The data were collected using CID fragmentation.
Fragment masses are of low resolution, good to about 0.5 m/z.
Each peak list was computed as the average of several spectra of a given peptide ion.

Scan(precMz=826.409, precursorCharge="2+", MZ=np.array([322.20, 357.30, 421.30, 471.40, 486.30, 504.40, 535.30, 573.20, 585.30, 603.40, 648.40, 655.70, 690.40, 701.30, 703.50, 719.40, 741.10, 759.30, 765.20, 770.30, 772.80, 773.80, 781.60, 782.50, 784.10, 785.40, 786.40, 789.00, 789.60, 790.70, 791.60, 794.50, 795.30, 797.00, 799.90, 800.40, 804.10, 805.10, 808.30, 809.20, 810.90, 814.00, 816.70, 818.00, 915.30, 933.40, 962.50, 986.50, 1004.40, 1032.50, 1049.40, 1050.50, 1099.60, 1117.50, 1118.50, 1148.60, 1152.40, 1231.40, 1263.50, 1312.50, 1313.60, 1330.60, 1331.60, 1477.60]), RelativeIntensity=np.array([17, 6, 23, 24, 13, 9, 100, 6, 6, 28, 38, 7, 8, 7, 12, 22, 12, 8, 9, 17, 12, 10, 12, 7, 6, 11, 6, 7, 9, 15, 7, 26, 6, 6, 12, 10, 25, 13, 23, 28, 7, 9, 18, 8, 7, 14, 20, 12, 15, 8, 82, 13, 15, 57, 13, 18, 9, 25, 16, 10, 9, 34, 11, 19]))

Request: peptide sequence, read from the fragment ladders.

Neutral mass 1650.803 Da (precursor m/z 826.409, 2+).

Reading from the C-terminal end, the y series starts at water plus a proton (19.018):
y2 322.20: +303.18 = a gap consistent with F + R, or M(+15.99) + R
y3 421.30: +99.10 = V
y4 535.30: +114.00 = N
y5 648.40: +113.10 = L/I
y6 719.40: +71.00 = A
y8 962.50: +243.10 = a gap consistent with D + K/Q, or E + N, or G + W, or R + S
y9 1049.40: +86.90 = S
y10 1148.60: +99.20 = V
y11 1263.50: +114.90 = D
Between the last y ion and the whole peptide (MH+): 388.31 = unidentified residues

b series read N-terminus first; origin at a proton (1.007):
b ion 504.40: +503.39 = unidentified residues
b ion 603.40: +99.00 = V
b ion 690.40: +87.00 = S
b ion 933.40: +243.00 = a gap consistent with D + K/Q, or E + N, or G + W, or R + S
b ion 1004.40: +71.00 = A
b ion 1117.50: +113.10 = L/I
b ion 1231.40: +113.90 = N
b ion 1330.60: +99.20 = V
b ion 1477.60: +147.00 = possibly F, or M(+15.99)
MH+ less water exceeds the last b ion by 156.20, corresponding to R

Putting the steps together: {388.31}DVS{243.00}ALNV{147.00}R. This is not a full sequence. L = Leu or Ile.

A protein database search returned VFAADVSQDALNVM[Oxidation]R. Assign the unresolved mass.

VFAA weighs 388.211, for the gap of 388.31.
QD weighs 243.086, for the gap of 243.00.
M[Oxidation] weighs 147.035, for the gap of 147.00.
The whole peptide comes to 1650.804 Da, against 1650.803 measured.

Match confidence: 99%
Ions assigned: {"y4": 535.30, "y9": 1049.40, "b11": 1117.50, "y5": 648.40, "b13": 1330.60, "b6": 603.40, "b12": 1231.40, "y3": 421.30, "y6": 719.40, "y8": 962.50, "b14": 1477.60, "y10": 1148.60, "y2": 322.20, "y11": 1263.50, "b11-H2O": 1099.60, "b10": 1004.40, "b9": 933.40, "b5-H2O": 486.30, "y9 iso1": 1050.50, "b11 iso1": 1118.50, "y13 2+": 703.50, "b10-H2O": 986.50, "b13 iso1": 1331.60, "b13-H2O": 1312.50, "b8-H2O": 800.40, "b5": 504.40, "b7": 690.40, "y9-NH3": 1032.50, "y6-H2O": 701.30, "b9-H2O": 915.30, "b6-H2O": 585.30}